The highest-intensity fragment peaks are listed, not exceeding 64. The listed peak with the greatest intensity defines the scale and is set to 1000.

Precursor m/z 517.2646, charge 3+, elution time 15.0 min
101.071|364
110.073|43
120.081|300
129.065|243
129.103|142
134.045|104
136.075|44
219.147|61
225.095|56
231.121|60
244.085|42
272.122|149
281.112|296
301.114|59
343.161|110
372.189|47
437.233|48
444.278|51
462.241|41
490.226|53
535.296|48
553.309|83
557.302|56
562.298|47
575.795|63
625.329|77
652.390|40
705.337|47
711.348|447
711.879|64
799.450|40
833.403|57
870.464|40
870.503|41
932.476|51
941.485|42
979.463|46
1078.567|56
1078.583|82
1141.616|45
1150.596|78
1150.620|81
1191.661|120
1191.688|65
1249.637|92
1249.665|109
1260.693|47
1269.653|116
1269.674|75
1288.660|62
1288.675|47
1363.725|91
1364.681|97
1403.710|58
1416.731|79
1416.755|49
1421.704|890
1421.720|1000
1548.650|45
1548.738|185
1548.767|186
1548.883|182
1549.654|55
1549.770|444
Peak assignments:
101.071 → a2
110.073 → imm. H
120.081 → imm. F
129.065 → b2
134.045 → y1
225.095 → internal HS
272.122 → internal GDV
281.112 → y2
301.114 → b4
343.161 → internal AGDV
575.795 → y10++
625.329 → y11++
705.337 → y6
711.348 → y13++
833.403 → y7
932.476 → y8
1150.596 → y10
1249.665 → y11
1269.653 → b13
1364.681 → y12
1403.710 → y13-H2O
1416.731 → b14
1421.704 → y13
1549.770 → precursor
Leading candidate: GAGDVAFVKHSTVFD
Assignment confidence: very strong, 99%
Theoretical neutral mass: 1548.7573 Da; Intensity explained: 54%; Neutral mass: 1548.772 Da; Stretches of unproven order: G1-A2, A6-F7, H10-V13

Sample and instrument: Species sampled: Homo sapiens. Recorded for this sample: run type: fraction series; strain: IHW09061; material: HLA-homozygous B lymphoblastoid cells; medium: RPMI with 15% fetal bovine serum and sodium pyruvate; extract: HLA-DQ-bound peptides (SPVL3 antibody affinity eluate); fraction: RP-HPLC fraction 21. The spectra come from peptides that were not subjected to protease digestion. Source instrument: TripleTOF 5600.